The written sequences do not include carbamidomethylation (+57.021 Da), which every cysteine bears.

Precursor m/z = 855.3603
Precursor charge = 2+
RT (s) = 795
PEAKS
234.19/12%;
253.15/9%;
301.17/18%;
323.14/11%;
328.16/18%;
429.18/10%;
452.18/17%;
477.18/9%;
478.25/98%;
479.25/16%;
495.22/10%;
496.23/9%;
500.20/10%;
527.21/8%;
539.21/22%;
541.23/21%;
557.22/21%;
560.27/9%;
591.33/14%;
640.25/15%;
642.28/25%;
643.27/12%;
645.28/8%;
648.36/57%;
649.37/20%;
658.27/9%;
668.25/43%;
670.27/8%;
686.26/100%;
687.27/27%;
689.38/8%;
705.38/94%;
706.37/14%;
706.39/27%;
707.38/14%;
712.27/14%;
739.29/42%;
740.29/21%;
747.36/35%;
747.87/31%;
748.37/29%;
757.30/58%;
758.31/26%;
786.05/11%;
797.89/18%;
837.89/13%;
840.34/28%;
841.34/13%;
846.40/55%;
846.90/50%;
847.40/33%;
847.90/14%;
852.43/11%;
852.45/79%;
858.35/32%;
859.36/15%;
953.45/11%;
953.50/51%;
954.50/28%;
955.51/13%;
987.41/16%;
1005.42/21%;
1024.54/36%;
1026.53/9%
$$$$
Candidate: DTEN[Ammonia-loss]GGEATFGGIDESK
Probability: 70%
Also possible: none
What each peak is:
686.26  b7
478.25  y4
705.38  y7
852.45  y8
757.30  b8
648.36  y6
846.40  precursor-H2O^2
953.50  y9
668.25  b7-H2O
739.29  b8-H2O
1024.54  y10
747.36  y15^2
858.35  b9
840.34  b9-H2O
954.50  y9+i
687.27  b7+i
758.31  b8+i
539.21  b6-H2O
557.22  b6
1005.42  b10
649.37  y6+i
328.16  b3-H2O
797.89  y16^2
479.25  y4+i
987.41  b10-H2O
859.36  b9+i
706.37  y7+i
591.33  y5
234.19  y2
500.20  b5
658.27  a7

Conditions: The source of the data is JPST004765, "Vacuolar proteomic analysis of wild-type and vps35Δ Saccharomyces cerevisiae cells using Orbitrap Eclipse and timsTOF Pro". The origin of the sample is Saccharomyces cerevisiae. Conditions of this sample: strain: BY4741; material: isolated vacuoles; genotype: wild type; time: stationary phase. The digest was prepared with trypsin. Fragment masses are of low resolution, good to about 0.5 m/z.